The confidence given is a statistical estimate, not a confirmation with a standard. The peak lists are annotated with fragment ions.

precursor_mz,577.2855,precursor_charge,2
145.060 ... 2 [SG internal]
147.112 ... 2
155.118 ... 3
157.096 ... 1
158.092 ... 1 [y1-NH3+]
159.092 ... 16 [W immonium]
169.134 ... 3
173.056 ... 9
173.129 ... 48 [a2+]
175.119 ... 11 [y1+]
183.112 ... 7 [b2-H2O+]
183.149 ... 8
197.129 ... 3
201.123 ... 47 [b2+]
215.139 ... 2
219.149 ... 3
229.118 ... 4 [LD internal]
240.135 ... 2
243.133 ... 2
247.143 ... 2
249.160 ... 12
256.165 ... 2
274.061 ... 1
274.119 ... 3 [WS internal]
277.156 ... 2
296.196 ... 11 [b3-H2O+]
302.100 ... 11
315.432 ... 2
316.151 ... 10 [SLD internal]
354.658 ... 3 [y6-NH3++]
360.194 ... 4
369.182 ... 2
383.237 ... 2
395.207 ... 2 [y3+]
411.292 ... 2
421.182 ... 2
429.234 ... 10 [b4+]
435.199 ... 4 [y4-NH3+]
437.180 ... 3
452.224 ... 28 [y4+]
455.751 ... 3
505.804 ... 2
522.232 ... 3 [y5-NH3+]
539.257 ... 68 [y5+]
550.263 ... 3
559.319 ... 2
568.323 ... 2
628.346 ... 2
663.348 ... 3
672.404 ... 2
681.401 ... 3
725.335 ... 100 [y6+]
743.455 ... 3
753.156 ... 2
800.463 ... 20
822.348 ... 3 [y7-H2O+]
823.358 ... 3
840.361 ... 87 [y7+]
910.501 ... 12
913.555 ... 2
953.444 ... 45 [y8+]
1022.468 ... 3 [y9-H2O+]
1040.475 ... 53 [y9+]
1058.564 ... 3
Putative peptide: LSLDWSGGYR
Estimated probability: 99%
Mods: none | Precursor error: +0.1 ppm | Protein match: Alginate export domain-containing protein (B9G79_02685, A0A1Z3N565) | Position in protein: 24-33 | Species: Bdellovibrio bacteriovorus

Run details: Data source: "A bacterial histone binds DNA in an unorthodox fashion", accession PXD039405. Conditions of this sample: organism: Bdellovibrio bacteriovorus; material: cells; extract: whole cell extract; method: Q Exactive, HCD, 120 min gradient. Protease used: trypsin. Precursor fragmentation: HCD.